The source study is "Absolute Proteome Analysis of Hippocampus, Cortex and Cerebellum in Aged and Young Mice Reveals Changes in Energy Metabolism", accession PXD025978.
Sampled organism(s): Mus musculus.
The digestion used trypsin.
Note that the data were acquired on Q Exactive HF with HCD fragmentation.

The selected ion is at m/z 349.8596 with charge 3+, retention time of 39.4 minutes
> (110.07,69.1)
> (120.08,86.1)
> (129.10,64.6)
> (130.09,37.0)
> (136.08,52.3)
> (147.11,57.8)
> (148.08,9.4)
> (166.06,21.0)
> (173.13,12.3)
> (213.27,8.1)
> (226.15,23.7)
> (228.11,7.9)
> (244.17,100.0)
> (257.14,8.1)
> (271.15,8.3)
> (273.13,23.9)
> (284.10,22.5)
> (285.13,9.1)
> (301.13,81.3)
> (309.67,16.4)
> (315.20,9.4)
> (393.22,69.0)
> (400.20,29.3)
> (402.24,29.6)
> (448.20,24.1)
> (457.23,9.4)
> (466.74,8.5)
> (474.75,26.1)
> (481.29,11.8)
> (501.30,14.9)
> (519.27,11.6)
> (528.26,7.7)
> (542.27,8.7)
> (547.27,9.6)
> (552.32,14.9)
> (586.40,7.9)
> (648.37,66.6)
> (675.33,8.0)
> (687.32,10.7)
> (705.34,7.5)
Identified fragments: {"147.11": "y1 +K", "244.17": "y2 +P", "315.20": "y3 +A", "402.24": "y4 +S", "501.30": "y5 +V", "648.37": "y6 +F", "393.22": "y7^2+ +H", "474.75": "y8^2+ +Y", "400.20": "b3 +VYH", "547.27": "b4 +F", "129.10": "y1-H2O", "130.09": "y1-NH3", "226.15": "y2-H2O", "519.27": "a4", "257.14": "int(HF-CO)", "273.13": "int(YH-CO)", "285.13": "int(HF)", "301.13": "int(YH)", "448.20": "int(YHF)", "110.07": "imm H", "120.08": "imm F", "136.08": "imm Y"}
ID: VYHFVSAPK
Est. probability: 99%
Modifications: none; Molecular formula: C51H74N12O12; Calculated monoisotopic mass: 1046.5549 Da; Precursor mass error: +2.0 ppm; Bond coverage: 8 of 8; From protein: Neuroplastin (Nptn, P97300); Position in protein: 218-226; Precursor neutral mass: 1046.557 Da